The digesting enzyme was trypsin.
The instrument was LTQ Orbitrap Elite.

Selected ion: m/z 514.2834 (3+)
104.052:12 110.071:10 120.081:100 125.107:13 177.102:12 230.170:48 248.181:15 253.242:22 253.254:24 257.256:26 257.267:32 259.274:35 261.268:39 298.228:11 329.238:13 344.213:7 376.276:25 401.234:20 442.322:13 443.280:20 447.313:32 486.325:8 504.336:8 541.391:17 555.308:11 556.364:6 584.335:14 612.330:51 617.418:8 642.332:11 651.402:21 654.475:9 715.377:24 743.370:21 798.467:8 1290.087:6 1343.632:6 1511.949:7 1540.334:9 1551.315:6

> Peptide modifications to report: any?
Yep: a TMT 6/10/11-plex tag on the N-terminus and a TMT 6/10/11-plex tag on K12.

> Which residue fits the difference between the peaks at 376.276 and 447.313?
The two peaks differ by 71.037; this matches alanine (A), residue mass 71.037.

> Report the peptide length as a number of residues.
Residue count: 12.

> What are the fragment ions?
y(1) +K[+229.1629]: 376.276
y(2) +A: 447.313
y(4) +GF: 651.402
y(5) +F: 798.467
b(2) +[+229.1629]-GG: 344.213
b(3) +G: 401.234
b(5) +PG: 555.308
b(6) +G: 612.330
b(7) +M: 743.370
a(6): 584.335
a(7): 715.377
imm M: 104.052
imm F: 120.081
intact tag: 230.170

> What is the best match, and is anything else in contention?
[+229.1629]-GGGPGGMFGFAK[+229.1629]
Confidence: 0.98

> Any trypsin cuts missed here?
No site was missed.

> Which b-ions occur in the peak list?
b2, b3, b5, b6 and b7.

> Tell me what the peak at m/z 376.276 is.
The signal at m/z 376.276 is annotated y(1): the last residue (K), charge 1+.